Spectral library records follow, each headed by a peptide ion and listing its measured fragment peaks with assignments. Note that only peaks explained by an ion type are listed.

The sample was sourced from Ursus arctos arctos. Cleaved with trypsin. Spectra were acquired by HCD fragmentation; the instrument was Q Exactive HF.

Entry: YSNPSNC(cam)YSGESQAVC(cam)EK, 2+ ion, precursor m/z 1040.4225
Ion at 147.11, int. 0.07 = y1+; Ion at 212.10, int. 0.08 = internal NP; Ion at 233.09, int. 0.05 = b2-H2O+; Ion at 251.10, int. 0.08 = b2+; Ion at 258.14, int. 0.11 = y2-H2O+; Ion at 276.16, int. 0.11 = y2+; Ion at 281.12, int. 0.11 = internal SNP-H2O; Ion at 290.08, int. 0.06 = internal C(cam)E; Ion at 299.14, int. 0.16 = internal SNP; Ion at 347.14, int. 0.11 = b3-H2O+;
Ion at 365.15, int. 0.08 = b3+; Ion at 418.17, int. 0.06 = y3-H2O+; Ion at 419.16, int. 0.05 = y3-NH3+; Ion at 436.19, int. 1.00 = y3+; Ion at 438.15, int. 0.05 = internal NC(cam)Y; Ion at 459.17, int. 0.11 = internal PSNC(cam); Ion at 531.22, int. 0.06 = b5-H2O+; Ion at 535.25, int. 0.33 = y4+; Ion at 606.29, int. 0.33 = y5+; Ion at 622.23, int. 0.10 = internal PSNC(cam)Y;
Ion at 645.26, int. 0.05 = b6-H2O+; Ion at 646.25, int. 0.04 = b6-NH3+; Ion at 709.27, int. 0.08 = internal PSNC(cam)YS; Ion at 717.32, int. 0.06 = y6-NH3+; Ion at 734.35, int. 0.13 = y6+; Ion at 806.28, int. 0.06 = b7-NH3+; Ion at 821.38, int. 0.47 = y7+; Ion at 823.31, int. 0.09 = b7+; Ion at 849.35, int. 0.09 = y15-H2O++; Ion at 849.84, int. 0.12 = y15-NH3++;
Ion at 858.36, int. 0.66 = y15++; Ion at 915.38, int. 0.05 = y16++; Ion at 950.42, int. 0.12 = y8+; Ion at 1007.45, int. 0.50 = y9+; Ion at 1076.47, int. 0.05 = y10-H2O+; Ion at 1094.48, int. 0.83 = y10+; Ion at 1257.55, int. 0.58 = y11+; Ion at 1400.56, int. 0.07 = y12-NH3+; Ion at 1417.58, int. 0.46 = y12+; Ion at 1531.62, int. 0.31 = y13+;
Ion at 1618.64, int. 0.17 = y14+; Ion at 1698.68, int. 0.06 = y15-NH3+; Ion at 1715.71, int. 0.31 = y15+
Reliability: 99%

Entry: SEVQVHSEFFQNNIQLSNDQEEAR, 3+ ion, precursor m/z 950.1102
Ion at 200.14, int. 0.04 = internal VQ-CO; Ion at 217.08, int. 0.17 = b2+; Ion at 228.13, int. 0.08 = internal VQ; Ion at 229.09, int. 0.08 = internal NN; Ion at 242.15, int. 0.06 = internal IQ; Ion at 243.11, int. 0.05 = internal QN; Ion at 246.16, int. 0.16 = y2+; Ion at 276.13, int. 0.06 = internal FQ; Ion at 316.15, int. 0.06 = b3+; Ion at 342.18, int. 0.05 = internal NNI;
Ion at 375.20, int. 0.09 = y3+; Ion at 444.21, int. 0.08 = b4+; Ion at 453.21, int. 0.05 = internal VHSE; Ion at 504.24, int. 0.09 = y4+; Ion at 543.28, int. 0.05 = b5+; Ion at 586.27, int. 0.07 = y10-H2O++; Ion at 615.27, int. 0.05 = y5-NH3+; Ion at 632.30, int. 0.26 = y5+; Ion at 659.81, int. 0.05 = b11++; Ion at 680.34, int. 0.12 = b6+;
Ion at 716.83, int. 0.06 = b12++; Ion at 747.33, int. 0.15 = y6+; Ion at 765.34, int. 0.07 = b13-NH3++; Ion at 767.37, int. 0.08 = b7+; Ion at 773.85, int. 0.10 = b13++; Ion at 821.88, int. 0.04 = b14-NH3++; Ion at 830.39, int. 0.08 = b14++; Ion at 861.37, int. 0.27 = y7+; Ion at 878.40, int. 0.08 = b8-H2O+; Ion at 896.41, int. 0.18 = b8+;
Ion at 931.38, int. 0.07 = y8-NH3+; Ion at 948.40, int. 1.00 = y8+; Ion at 1015.48, int. 0.06 = a9+; Ion at 1025.46, int. 0.04 = b9-H2O+; Ion at 1043.48, int. 0.42 = b9+; Ion at 1061.49, int. 0.77 = y9+; Ion at 1171.54, int. 0.16 = y10-H2O+; Ion at 1189.55, int. 0.78 = y10+; Ion at 1302.63, int. 0.18 = y11+; Ion at 1318.61, int. 0.20 = b11+;
Ion at 1416.67, int. 0.08 = y12+; Ion at 1432.65, int. 0.08 = b12+; Ion at 1529.67, int. 0.04 = b13-NH3+; Ion at 1530.70, int. 0.10 = y13+; Ion at 1546.70, int. 0.12 = b13+; Ion at 1659.78, int. 0.07 = b14+
Reliability: 95%